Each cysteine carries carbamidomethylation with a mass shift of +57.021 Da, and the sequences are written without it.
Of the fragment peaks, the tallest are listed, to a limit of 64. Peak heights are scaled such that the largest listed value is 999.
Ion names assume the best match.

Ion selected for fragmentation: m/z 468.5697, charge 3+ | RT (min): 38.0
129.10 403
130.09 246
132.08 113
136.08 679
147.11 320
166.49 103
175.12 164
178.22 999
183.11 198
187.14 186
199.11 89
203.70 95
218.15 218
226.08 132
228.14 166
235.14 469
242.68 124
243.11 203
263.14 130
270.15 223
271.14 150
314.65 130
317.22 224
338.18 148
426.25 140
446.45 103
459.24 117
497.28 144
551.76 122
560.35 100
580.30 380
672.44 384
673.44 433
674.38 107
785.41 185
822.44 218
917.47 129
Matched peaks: 129.10 y1-H2O; 130.09 y1-NH3; 147.11 y1; 218.15 y2; 228.14 b2; 317.22 y3; 338.18 b3-H2O; 459.24 y7++; 674.38 y5; 785.41 y6-NH3; 917.47 y7
Matches:
  LNQMDQDK(+114.04)VAK 0.99
Modifications: a diglycine remnant of ubiquitin on K8; Formula: C57H98N18O21S; Calculated mass: 1402.6875 Da; Precursor error: -0.1 ppm; Matched intensity: 27%; Bonds covered: 6 of 10; Protein: DNA replication licensing factor MCM2 (MCM2, P49736); Position in protein: 735-745; Species: Homo sapiens

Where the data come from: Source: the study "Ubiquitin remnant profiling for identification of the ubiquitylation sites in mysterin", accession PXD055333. Biological source: Homo sapiens. Sample conditions: strain: HEK293T; material: cells; genotype: mysterin wild type overexpression; extract: K-ε-GG ubiquitin remnant peptide enrichment. Digestion protease: trypsin. Fragmentation by HCD; spectra measured on Orbitrap Fusion Lumos.